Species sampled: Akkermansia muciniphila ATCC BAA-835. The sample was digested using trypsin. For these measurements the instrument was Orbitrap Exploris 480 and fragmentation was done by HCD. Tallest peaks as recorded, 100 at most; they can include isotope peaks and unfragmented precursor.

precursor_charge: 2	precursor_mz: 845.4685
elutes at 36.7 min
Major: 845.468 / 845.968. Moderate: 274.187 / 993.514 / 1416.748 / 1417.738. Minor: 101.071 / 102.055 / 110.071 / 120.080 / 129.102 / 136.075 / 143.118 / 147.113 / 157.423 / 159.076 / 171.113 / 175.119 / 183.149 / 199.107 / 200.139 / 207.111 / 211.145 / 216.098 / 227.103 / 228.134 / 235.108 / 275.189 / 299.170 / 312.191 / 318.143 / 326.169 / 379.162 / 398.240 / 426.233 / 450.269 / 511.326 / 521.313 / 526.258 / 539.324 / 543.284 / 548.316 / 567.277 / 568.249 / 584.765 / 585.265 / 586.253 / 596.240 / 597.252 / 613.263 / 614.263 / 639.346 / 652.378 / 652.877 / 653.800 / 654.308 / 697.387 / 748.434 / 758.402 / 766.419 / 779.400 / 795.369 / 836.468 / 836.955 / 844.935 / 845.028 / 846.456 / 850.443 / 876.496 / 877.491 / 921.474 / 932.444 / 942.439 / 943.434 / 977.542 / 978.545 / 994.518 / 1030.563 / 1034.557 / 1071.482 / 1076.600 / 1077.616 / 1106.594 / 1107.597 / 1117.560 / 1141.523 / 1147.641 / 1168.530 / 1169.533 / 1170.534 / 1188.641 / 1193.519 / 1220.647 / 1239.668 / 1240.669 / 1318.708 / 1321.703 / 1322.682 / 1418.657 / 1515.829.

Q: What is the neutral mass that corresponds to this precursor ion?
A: 1688.922 Da, found by subtracting 1.00728 from the m/z and multiplying the difference by 2.

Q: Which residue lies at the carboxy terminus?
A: That is arginine (R).

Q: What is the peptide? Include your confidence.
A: SALDRIIAAGGYIDVR, 0.99

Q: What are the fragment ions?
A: Imm-Y (136.075); b2 (159.076); y1 (175.119); y2 (274.187); y2 isotope (275.189); b5-NH3 (526.258); b5 (543.284); b6-NH3 (639.346); y12++ (652.378); y12++ isotope (652.877); b15++ (758.402); y14++ (766.419); y7 (779.400); p-H2O++ (836.468); p-NH3++ (836.955); p++ (845.468); p++ isotope (845.968); y8 (850.443); y9 (921.474); y10 (1034.557); y11 (1147.641); b12 (1188.641); b14 (1416.748); b15 (1515.829)
Likely interfering peptide: SAPITNIPFSNPLYR (2+, m/z 845.46): y4 (548.316); b7 (697.387); y8 (993.514); y9 (1106.594)